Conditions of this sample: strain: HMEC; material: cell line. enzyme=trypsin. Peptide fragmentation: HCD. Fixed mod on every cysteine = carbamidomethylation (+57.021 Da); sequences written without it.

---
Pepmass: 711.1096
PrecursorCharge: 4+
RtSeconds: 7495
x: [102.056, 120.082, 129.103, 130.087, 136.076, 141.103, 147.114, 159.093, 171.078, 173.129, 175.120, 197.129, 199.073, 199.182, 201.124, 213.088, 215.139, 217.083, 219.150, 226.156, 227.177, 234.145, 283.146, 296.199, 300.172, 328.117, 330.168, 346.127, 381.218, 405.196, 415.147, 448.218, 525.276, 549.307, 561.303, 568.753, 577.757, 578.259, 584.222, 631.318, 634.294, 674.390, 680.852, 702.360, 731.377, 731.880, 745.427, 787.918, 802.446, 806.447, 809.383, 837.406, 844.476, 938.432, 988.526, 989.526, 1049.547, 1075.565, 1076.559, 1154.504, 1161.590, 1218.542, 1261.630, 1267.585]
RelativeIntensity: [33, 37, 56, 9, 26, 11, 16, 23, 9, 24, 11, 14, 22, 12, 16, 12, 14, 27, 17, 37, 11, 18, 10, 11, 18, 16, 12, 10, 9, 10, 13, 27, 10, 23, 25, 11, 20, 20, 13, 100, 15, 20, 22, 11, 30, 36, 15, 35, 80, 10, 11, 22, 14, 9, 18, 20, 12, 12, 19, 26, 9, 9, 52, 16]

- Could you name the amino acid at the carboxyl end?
  Residue: lysine (K).

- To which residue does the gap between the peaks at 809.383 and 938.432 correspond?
  Observed difference: 129.049. Matching residue: glutamate (E). Residue mass: 129.043.

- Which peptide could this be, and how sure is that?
  PKPENQDESELLTVPDGWKEPAFSK, 0.99

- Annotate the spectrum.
  y1 147.11
y2 234.15
y3 381.22
y5 549.31
y7 806.45
y9 1049.55
y9++ 525.28
y11 1261.63
y11++ 631.32
y12++ 680.85
y13++ 731.38
y14++ 787.92
b2 226.16
b7 809.38
b7++ 405.20
b8 938.43
b10 1154.50
b10++ 577.76
b11 1267.59
b11++ 634.29
y1-H2O 129.10
y1-NH3 130.09
b10-H2O++ 568.75
int TV-CO 173.13
int VP 197.13
int LL-CO 199.18
int TV 201.12
int PD 213.09
int LT 215.14
int LL 227.18
int SEL 330.17
imm(E) 102.06
imm(F) 120.08
imm(W) 159.09
b10++ 13C 578.26
y13++ 13C 731.88
Likely also present: ESESWGALLSGER/2 at m/z 710.84, with y1 175.12, b2 217.08, b3 346.13, y4 448.22, y5 561.30, y6 674.39, y7 745.43, y8 802.45, y9 988.53, y10 1075.57